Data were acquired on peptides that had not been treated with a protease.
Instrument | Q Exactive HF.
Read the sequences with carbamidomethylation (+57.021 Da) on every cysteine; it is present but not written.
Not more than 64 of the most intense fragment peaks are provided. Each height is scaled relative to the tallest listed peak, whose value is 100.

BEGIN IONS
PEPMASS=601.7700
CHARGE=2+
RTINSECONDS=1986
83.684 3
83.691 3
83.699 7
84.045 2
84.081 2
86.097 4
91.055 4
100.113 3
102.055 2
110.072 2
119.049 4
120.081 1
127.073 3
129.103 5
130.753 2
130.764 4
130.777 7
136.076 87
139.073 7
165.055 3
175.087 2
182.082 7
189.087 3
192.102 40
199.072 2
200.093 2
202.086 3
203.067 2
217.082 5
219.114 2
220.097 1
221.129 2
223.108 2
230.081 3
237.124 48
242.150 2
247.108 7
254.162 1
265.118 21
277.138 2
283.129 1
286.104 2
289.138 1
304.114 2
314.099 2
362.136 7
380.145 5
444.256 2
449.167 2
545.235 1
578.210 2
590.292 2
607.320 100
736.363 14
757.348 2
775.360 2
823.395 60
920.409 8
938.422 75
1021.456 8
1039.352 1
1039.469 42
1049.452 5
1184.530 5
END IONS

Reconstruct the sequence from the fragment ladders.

Since the precursor at m/z 601.7700 has charge 2+, its neutral mass is 1201.525 Da.

For the y series, read from the C-terminus and start from water plus a proton (19.018):
y1 182.082: +163.064 = Y
y2 283.129: +101.047 = T
y 607.320: +324.191 = an unassigned stretch
y 736.363: +129.043 = E
y 823.395: +87.032 = S
y 938.422: +115.027 = D
y 1039.469: +101.047 = T
Remaining mass between the last y ion and MH+: 163.06 = Y

b fragments, read from the N-terminus, starting with one proton (1.007):
b2 265.118: +264.111 = perhaps T + Y (order unknown)
b3 380.145: +115.027 = D
b 920.409: +540.264 = an unassigned stretch
b 1021.456: +101.047 = T
The last b ion falls 163.07 short of MH+ minus water, which corresponds to Y

Partial sequence: YTDSE<gap 324.191>TY.

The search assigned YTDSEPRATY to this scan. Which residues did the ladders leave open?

PRA weighs 324.191, for the gap of 324.191.
The whole peptide comes to 1201.525 Da, against 1201.525 measured.

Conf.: confident, 99%
Ions assigned: [(182.082, "y1"), (283.129, "y2"), (607.320, "y5"), (736.363, "y6"), (823.395, "y7"), (938.422, "y8"), (1039.469, "y9"), (265.118, "b2"), (380.145, "b3"), (920.409, "b8"), (1021.456, "b9"), (590.292, "y5-17"), (247.108, "b2-18"), (362.136, "b3-18"), (449.167, "b4-18"), (578.210, "b5-18"), (237.124, "a2"), (189.087, "int TD-28"), (199.072, "int TD-18"), (203.067, "int DS"), (217.082, "int TD"), (254.162, "int PR"), (286.104, "int TDS-18"), (304.114, "int TDS"), (84.045, "Imm-E-18"), (102.055, "Imm-E"), (136.076, "Imm-Y")]